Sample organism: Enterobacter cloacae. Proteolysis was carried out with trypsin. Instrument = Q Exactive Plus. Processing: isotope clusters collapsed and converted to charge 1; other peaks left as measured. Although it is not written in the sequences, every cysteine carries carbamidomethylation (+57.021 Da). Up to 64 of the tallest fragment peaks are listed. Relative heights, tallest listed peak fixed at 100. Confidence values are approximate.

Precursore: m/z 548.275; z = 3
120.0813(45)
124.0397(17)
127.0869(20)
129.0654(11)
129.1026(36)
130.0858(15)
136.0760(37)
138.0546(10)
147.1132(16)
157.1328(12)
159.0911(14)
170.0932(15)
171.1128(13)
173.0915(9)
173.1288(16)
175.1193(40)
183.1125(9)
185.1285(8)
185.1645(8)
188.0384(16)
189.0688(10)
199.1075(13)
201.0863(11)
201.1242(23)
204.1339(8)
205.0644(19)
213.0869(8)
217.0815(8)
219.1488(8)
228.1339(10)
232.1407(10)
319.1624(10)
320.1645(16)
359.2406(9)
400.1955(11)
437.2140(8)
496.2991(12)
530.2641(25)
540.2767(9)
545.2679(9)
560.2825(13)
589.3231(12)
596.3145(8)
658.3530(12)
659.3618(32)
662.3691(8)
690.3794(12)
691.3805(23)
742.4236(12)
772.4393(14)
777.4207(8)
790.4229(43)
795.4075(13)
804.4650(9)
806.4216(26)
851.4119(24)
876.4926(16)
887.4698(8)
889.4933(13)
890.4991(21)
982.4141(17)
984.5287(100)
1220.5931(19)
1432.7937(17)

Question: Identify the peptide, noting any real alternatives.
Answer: LSEEAEPDIYHAIR
Reliability: confident
Next best: none

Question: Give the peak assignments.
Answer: 175.1193 y1; 359.2406 y3; 496.2991 y4; 659.3618 y5; 772.4393 y6; 887.4698 y7; 984.5287 y8; 201.1242 b2; 183.1125 b2-H2O; 173.1288 a2; 136.0760 imm(Y)

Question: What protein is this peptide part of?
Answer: Phosphoenolpyruvate carboxykinase (ATP) (pckA, A0A7H8UF46), residues 291 to 304.

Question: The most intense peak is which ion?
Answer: m/z 984.5287 corresponds to y8, i.e. the last 8 residues (PDIYHAIR), charge 1+.

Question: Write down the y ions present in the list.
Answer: y1, y3, y4, y5, y6, y7 and y8.

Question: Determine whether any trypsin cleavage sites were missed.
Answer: The peptide contains none.